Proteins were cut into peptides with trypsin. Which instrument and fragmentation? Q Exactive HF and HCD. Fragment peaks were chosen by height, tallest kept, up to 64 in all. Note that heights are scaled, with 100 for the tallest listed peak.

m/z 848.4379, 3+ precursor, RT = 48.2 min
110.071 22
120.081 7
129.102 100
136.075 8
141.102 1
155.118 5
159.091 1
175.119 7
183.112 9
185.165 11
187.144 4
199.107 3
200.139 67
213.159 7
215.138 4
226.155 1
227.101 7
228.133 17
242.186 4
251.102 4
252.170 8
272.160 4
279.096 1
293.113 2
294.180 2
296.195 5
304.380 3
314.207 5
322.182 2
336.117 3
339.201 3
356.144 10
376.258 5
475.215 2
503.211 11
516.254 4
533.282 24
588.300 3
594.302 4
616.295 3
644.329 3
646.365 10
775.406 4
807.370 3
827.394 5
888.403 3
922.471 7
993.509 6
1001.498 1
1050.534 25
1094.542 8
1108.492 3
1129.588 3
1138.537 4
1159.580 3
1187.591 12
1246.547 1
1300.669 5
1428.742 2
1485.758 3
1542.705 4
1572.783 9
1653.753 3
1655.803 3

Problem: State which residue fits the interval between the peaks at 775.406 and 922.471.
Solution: The two peaks differ by 147.065; this matches phenylalanine (F), residue mass 147.068.

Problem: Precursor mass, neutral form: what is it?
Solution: 2542.292 Da, where the mass equals 3 times (m/z − 1.00728).

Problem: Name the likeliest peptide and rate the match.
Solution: NIKPEEFISGGALHGAFEIPNFR, probability 99%

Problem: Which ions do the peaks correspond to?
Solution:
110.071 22 imm(H)
120.081 7 imm(F)
129.102 100 unassigned
136.075 8 unassigned
141.102 1 unassigned
155.118 5 unassigned
159.091 1 unassigned
175.119 7 y(1)
183.112 9 unassigned
185.165 11 unassigned
187.144 4 unassigned
199.107 3 int(PE-28)
200.139 67 a(2)
213.159 7 unassigned
215.138 4 unassigned
226.155 1 int(KP)
227.101 7 int(PE)
228.133 17 b(2)
242.186 4 int(IK)
251.102 4 unassigned
252.170 8 unassigned
272.160 4 unassigned
279.096 1 unassigned
293.113 2 unassigned
294.180 2 unassigned
296.195 5 unassigned
304.380 3 unassigned
314.207 5 unassigned
322.182 2 y(2)
336.117 3 unassigned
339.201 3 b(3)-17
356.144 10 int(PEE)
376.258 5 unassigned
475.215 2 unassigned
503.211 11 int(PEEF)
516.254 4 y(4)-17
533.282 24 y(4)
588.300 3 unassigned
594.302 4 y(10)^2
616.295 3 int(PEEFI)
644.329 3 unassigned
646.365 10 y(5)
775.406 4 y(6)
807.370 3 unassigned
827.394 5 unassigned
888.403 3 unassigned
922.471 7 y(7)
993.509 6 y(8)
1001.498 1 unassigned
1050.534 25 y(9)
1094.542 8 y(20)^2
1108.492 3 unassigned
1129.588 3 unassigned
1138.537 4 unassigned
1159.580 3 unassigned
1187.591 12 y(10)
1246.547 1 unassigned
1300.669 5 y(11)
1428.742 2 y(13)
1485.758 3 y(14)
1542.705 4 unassigned
1572.783 9 y(15)
1653.753 3 unassigned
1655.803 3 unassigned

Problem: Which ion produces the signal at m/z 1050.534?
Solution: The peak at m/z 1050.534 is y(9): the last 9 residues (GAFEIPNFR), charge 1+.